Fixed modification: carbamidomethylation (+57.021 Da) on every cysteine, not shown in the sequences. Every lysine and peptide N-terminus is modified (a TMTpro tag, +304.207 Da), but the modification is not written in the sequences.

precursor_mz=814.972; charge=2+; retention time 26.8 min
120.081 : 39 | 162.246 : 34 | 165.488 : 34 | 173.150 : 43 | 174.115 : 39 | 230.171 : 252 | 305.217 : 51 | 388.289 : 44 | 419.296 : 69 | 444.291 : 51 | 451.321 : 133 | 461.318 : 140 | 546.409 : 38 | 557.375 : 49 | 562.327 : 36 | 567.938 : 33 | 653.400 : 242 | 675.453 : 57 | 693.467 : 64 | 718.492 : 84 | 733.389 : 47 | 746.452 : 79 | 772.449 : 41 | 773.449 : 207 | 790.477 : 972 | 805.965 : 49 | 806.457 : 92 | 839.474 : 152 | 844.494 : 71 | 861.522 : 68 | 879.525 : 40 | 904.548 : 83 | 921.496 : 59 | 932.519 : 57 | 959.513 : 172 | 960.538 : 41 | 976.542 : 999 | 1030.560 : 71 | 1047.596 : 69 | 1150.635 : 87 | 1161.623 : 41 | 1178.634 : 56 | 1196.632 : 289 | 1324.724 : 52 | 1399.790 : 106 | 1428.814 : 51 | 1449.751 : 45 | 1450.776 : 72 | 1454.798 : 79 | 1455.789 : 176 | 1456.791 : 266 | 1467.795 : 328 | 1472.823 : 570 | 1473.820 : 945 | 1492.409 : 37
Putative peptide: RLTDADAMK, firm
Monoisotopic mass: 1627.9213 Da | Share of listed intensity explained: 47% | Cleavages seen: 7 of 8 | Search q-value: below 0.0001 | Residues the ladder does not order: L2-T3
Fragment matches:
- 305.217: cleaved tag
- 451.321: y1
- 461.318: b1
- 546.409: a2
- 557.375: b2-NH3
- 653.400: y3
- 675.453: b3
- 773.449: b4-NH3
- 790.477: b4
- 805.965: precursor-H2O^2+
- 806.457: precursor-NH3^2+
- 839.474: y5
- 844.494: b5-NH3
- 861.522: b5
- 959.513: b6-NH3
- 976.542: b6
- 1030.560: b7-NH3
- 1047.596: b7
- 1150.635: y8-H2O
- 1178.634: b8

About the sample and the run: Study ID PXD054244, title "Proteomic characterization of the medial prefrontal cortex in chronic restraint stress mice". The sample material stems from Mus musculus. The sample: material: medial prefrontal cortex. The sample was digested using trypsin. Measurements were performed with Orbitrap Fusion Lumos as the instrument.